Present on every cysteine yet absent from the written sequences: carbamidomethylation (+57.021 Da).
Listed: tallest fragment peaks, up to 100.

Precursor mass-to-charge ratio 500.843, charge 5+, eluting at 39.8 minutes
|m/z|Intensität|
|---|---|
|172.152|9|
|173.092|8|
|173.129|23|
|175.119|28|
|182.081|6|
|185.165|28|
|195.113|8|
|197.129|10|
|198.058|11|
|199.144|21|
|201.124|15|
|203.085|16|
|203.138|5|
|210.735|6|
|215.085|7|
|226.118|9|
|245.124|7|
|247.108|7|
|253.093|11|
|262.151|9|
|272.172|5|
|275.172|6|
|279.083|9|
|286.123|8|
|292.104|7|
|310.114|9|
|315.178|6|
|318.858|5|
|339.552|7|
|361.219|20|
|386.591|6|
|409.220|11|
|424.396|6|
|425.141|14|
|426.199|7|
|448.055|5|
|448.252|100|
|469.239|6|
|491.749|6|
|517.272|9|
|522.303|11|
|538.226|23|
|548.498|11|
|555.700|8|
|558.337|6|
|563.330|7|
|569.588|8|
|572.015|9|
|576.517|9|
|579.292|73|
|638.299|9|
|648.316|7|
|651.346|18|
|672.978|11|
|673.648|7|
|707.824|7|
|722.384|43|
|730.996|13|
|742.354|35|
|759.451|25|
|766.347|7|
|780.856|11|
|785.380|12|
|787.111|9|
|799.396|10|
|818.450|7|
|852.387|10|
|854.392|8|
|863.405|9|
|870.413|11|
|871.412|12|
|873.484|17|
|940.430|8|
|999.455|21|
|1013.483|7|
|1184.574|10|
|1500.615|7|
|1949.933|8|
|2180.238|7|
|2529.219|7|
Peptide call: VVLGDHDINSHEGKEQYMSVSR (0.99)
Modified residues: none | Calculated mass: 2499.1812 Da | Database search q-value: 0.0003 | Order not shown by the fragments: L3-D5, D7-E12, G13-K14
Peak identities:
y1: 175.12
b2: 199.14
y2-NH3: 245.12
y2: 262.15
internal GDH: 310.11
y3: 361.22
internal GDHD: 425.14
y4: 448.25
y5: 579.29
y17+++: 672.98
y6: 742.35
y7: 870.41
b16-NH3++: 871.41
y16++: 940.43
y8: 999.46
y10: 1184.57

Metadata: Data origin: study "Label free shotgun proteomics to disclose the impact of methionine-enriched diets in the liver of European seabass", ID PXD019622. The sample originates from Dicentrarchus labrax. Experimental condition: material: liver; time: 85 days of feeding. Protein digestion was performed with trypsin. Spectra were acquired on Q Exactive.